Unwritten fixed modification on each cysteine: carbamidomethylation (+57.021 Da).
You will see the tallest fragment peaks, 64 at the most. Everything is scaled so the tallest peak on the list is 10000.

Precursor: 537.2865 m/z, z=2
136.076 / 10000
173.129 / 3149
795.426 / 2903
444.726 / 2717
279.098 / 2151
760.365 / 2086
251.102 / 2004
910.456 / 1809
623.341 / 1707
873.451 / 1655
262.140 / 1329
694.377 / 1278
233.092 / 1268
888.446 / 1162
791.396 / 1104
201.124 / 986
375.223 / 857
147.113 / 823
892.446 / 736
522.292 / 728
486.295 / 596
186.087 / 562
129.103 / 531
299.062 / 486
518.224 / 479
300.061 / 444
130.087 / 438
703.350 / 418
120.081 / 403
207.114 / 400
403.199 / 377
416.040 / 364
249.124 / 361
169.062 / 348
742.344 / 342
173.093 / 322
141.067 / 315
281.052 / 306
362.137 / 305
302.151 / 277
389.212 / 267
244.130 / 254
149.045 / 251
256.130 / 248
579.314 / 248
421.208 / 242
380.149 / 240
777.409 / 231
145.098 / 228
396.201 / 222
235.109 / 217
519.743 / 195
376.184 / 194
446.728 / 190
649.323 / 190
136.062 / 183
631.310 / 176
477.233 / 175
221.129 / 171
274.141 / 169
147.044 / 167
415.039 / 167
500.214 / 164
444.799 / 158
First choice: SILGGCPIEK
Certainty: 0.99
Calculated monoisotopic mass: 1072.5587 Da
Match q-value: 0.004
Source protein: DNA, SC023 (AO090023000525, Q2UHA2)
Location: 108-117
Protein's organism: Aspergillus oryzae
Observed mass: 1072.558 Da
Termini: one end was not made by the enzyme
Stretches of unproven order: S1-I2, G5-C6, P7-E9
Fragment annotation:
m/z 129.103: y1-H2O+
m/z 130.087: y1-NH3+
m/z 147.113: y1+
m/z 173.129: a2+
m/z 201.124: b2+
m/z 486.295: y4+
m/z 703.350: y6+
m/z 760.365: y7+
m/z 873.451: y8+

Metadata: The study covers Lathyrus oleraceus and Aspergillus oryzae RIB40. For digestion, trypsin was used. The measurements were made on Orbitrap Exploris 480.